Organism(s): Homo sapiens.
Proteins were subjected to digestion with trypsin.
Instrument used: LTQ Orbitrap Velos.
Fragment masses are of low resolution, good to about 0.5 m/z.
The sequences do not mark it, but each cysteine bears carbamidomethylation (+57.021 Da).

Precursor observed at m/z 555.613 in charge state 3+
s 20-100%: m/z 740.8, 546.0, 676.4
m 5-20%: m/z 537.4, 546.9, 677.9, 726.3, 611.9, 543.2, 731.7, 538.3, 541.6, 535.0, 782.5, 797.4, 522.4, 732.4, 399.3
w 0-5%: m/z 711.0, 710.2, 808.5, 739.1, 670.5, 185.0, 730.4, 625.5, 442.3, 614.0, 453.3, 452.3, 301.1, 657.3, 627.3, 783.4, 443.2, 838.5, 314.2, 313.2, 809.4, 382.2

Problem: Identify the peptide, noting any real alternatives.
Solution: ALEEAMEQK(+8.01)AELER(+10.01)
ID confidence: 99%

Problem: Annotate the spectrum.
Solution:
* 382.2 = y6++
* 611.9 = y10++
* 676.4 = y11++ or b12++
* 740.8 = y12++ or b13++
* 797.4 = y13++

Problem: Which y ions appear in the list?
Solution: y6, y10 and y13.

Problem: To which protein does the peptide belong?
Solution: Myosin-9 (MYH9, P35579), residues 1484 to 1497.